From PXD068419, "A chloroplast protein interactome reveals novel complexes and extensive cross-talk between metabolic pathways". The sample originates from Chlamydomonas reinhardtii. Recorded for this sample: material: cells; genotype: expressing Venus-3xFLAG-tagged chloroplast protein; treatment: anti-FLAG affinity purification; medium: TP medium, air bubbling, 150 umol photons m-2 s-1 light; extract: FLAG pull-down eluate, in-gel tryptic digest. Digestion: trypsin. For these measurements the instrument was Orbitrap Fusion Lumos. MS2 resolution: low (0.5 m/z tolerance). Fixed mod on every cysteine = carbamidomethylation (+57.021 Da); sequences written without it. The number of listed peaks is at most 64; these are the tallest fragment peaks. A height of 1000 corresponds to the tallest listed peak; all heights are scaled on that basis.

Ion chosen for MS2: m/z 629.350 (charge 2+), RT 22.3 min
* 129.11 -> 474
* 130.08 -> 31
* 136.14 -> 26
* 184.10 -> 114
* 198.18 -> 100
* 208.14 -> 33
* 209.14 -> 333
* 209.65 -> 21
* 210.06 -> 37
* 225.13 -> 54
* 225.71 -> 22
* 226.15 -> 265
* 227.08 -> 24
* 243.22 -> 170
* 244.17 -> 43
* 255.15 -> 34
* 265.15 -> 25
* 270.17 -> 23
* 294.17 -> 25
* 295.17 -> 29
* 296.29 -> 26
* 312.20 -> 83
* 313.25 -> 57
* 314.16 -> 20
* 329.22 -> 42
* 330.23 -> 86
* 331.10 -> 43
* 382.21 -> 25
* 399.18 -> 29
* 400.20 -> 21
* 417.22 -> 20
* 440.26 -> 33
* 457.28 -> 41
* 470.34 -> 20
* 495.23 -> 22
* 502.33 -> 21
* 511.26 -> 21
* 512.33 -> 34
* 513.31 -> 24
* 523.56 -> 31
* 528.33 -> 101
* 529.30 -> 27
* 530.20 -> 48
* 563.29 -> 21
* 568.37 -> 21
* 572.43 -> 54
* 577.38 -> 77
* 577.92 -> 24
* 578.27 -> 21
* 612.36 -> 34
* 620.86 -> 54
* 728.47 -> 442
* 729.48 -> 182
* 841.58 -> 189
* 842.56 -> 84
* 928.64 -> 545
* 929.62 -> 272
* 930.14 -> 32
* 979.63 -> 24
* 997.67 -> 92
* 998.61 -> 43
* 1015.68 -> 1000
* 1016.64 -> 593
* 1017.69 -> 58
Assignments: 329.22 [y3 +GPR], 457.28 [y4 +Q], 528.33 [y5 +A], 728.47 [y7 +VT], 841.58 [y8 +I], 928.64 [y9 +S], 1015.68 [y10 +S], 572.43 [y11^2 +K], 243.22 [b2 +NK], 330.23 [b3 +S], 417.22 [b4 +S], 929.62 [b9], 255.15 [y2-NH3], 440.26 [y4-NH3], 511.26 [y5-NH3], 997.67 [y10-H2O], 225.13 [b2-H2O], 226.15 [b2-NH3], 399.18 [b4-H2O], 512.33 [b5-H2O], 502.33 [a5], 312.20 [b3-H2O or y3-NH3], 529.30 [y5+i], 729.48 [y7+i], 842.56 [y8+i], 1016.64 [y10+i]
Best candidate: NKSSIVTAQGPR (confident, 99%)
Modifications: none | Formula: C52H92N18O18 | Monoisotopic mass: 1256.6837 Da | Matched intensity: 68% | Bond coverage: 8 of 11 | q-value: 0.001 | Protein's organism: Chlamydomonas reinhardtii | Neutral mass: 1256.685 Da | Order not fixed by the main ion series: V6-T7, G10-R12